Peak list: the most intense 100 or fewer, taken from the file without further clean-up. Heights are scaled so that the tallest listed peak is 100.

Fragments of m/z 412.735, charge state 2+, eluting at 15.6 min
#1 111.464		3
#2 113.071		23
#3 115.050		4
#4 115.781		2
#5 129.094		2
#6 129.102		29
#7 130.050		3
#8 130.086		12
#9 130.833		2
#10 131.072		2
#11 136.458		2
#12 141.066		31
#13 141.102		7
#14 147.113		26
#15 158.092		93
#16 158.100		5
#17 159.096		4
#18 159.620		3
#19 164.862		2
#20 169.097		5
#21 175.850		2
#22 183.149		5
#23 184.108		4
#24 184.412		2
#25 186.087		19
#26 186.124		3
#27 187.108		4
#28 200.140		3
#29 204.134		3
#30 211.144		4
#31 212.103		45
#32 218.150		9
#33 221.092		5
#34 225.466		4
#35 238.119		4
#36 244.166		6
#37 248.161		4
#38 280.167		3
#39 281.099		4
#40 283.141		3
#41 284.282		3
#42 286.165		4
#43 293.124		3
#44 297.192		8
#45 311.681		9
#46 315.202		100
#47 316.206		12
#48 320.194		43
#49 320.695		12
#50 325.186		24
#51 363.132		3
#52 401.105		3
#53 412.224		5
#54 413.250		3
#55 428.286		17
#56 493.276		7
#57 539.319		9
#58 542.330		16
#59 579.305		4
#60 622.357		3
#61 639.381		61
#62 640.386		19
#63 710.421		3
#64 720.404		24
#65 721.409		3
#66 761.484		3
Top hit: NAPNIPAK
Est. probability: 99%
Elemental formula: C36H61N11O11; Monoisotopic mass: 823.4552 Da; Matched intensity: 75%
Annotation:
mz,ion
147.113,y1
218.150,y2
315.202,y3
428.286,y4
542.330,y5
639.381,y6
320.194,y6^2
710.421,y7
186.087,b2
283.141,b3
129.102,y1-H2O
130.086,y1-NH3
200.140,y2-H2O
297.192,y3-H2O
622.357,y6-NH3
311.681,y6-NH3^2
158.092,a2
141.102,int. AP-CO
169.097,int. AP
183.149,int. IP-CO
184.108,int. PN-CO
211.144,int. IP
212.103,int. PN
325.186,int. PNI
493.276,int. PNIPA
159.096,a2 13C
316.206,y3 13C
320.695,y6^2 13C
640.386,y6 13C

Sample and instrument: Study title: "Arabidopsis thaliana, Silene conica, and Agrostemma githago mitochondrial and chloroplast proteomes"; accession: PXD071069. Experimental condition: organism: Arabidopsis thaliana; strain: Col-0; material: purified chloroplasts from rosette leaves; time: about 9 weeks after sowing; medium: potting mix, short day (10 h light); extract: PreOmics iST lysis, S-trap tryptic digest. Proteolytic enzyme: trypsin. The mass spectrometer used was Q Exactive HF, with HCD as the fragmentation method.